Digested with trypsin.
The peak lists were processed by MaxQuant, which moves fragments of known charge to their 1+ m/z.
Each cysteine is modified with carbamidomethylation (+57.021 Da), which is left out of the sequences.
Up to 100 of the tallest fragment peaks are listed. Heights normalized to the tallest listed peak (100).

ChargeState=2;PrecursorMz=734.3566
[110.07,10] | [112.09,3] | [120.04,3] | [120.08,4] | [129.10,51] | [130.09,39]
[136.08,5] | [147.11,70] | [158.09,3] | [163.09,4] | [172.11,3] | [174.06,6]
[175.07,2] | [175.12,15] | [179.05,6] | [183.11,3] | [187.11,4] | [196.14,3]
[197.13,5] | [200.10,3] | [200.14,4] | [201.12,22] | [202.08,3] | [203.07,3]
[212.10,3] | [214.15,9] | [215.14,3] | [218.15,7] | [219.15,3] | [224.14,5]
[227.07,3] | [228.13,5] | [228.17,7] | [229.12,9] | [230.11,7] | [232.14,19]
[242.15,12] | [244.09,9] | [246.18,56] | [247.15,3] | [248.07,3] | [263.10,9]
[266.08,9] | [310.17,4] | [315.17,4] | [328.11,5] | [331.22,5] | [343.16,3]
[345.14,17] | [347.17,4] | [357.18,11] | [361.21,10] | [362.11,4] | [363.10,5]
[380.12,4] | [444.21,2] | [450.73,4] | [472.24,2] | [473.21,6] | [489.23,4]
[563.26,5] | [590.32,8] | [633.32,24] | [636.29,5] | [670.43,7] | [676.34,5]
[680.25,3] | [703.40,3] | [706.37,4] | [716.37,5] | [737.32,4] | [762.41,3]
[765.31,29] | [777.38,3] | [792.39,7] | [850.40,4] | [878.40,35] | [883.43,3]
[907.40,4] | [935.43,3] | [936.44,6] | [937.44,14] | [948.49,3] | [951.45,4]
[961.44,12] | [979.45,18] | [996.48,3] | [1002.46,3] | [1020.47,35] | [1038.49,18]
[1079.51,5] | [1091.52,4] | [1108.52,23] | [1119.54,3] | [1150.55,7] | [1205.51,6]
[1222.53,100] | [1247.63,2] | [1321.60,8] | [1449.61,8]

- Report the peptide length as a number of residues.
  Peptide length = 12 residues.

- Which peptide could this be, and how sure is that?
    SDNRYEITQDVK | very high, 99%

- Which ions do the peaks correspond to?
  1222.53 is b10, 147.11 is y1, 246.18 is y2, 129.10 is y1-H2O, 130.09 is y1-NH3, 878.40 is b7, 765.31 is b6, 633.32 is y10(2+), 979.45 is b8, 345.14 is internal TQD, 961.44 is b8-H2O, 361.21 is y3, 244.09 is internal QD, 590.32 is y5, 1321.60 is b11, 228.17 is y2-H2O, 230.11 is internal TQ, 473.21 is b4, 1205.51 is b10-NH3, 197.13 is internal IT-H2O, 563.26 is internal NRYE, 136.08 is Imm-Y, 850.40 is a7, 737.32 is a6, 951.45 is a8, 212.10 is internal TQ-H2O, 203.07 is b2, 703.40 is y6, 112.09 is Imm-R-NH3, 215.14 is internal IT, 1247.63 is y10-H2O, 175.07 is a2, 444.21 is internal TQDV, 472.24 is y4-NH3

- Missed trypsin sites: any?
  Total missed: 1 (after R4).

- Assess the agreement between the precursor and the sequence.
  Compared with the calculated m/z (734.3573), the error amounts to -1.0 ppm.